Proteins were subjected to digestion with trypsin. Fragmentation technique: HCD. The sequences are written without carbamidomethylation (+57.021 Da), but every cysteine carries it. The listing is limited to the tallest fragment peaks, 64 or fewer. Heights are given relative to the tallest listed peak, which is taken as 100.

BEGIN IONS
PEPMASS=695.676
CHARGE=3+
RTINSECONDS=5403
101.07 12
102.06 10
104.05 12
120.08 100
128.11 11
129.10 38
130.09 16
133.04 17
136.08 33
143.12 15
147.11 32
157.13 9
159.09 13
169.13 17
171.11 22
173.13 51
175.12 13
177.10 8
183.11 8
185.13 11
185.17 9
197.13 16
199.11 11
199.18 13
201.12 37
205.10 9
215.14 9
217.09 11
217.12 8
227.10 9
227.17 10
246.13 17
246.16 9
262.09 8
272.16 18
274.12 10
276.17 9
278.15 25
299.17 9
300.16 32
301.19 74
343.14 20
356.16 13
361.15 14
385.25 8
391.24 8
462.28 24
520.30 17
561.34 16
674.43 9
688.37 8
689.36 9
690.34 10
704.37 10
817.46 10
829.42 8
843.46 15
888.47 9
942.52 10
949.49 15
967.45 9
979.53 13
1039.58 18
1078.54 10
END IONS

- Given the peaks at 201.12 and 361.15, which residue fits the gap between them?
  The gap comes to 160.03. The residue that fits is cysteine (C) with carbamidomethylation, residue mass 160.03.

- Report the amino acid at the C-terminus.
  Residue: lysine (K).

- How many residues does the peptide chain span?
  A total of 18 residues.

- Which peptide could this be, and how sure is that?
  VTCISFPTTEDCIVAIMK
How sure: very high, 99%

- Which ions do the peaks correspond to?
  120.08 -> Imm-F | 173.13 -> a(2) | 129.10 -> y(1)-H2O | 201.12 -> b(2) | 300.16 -> int PTT | 147.11 -> y(1) | 278.15 -> y(2) | 462.28 -> y(4) | 343.14 -> b(3)-H2O | 133.04 -> Imm-C(cam) | 561.34 -> y(5) | 130.09 -> y(1)-NH3 | 949.49 -> y(8) | 361.15 -> b(3) | 104.05 -> Imm-M | 102.06 -> Imm-E | 1078.54 -> y(9) | 674.43 -> y(6) | 183.11 -> b(2)-H2O | 391.24 -> y(3)

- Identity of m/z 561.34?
  That peak, m/z 561.34, is y(5): the last 5 residues (VAIMK), charge 1+.

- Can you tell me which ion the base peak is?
  m/z 120.08 represents Imm-F, namely the immonium ion of phenylalanine.

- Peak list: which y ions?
  y1, y2, y3, y4, y5, y6, y8 and y9.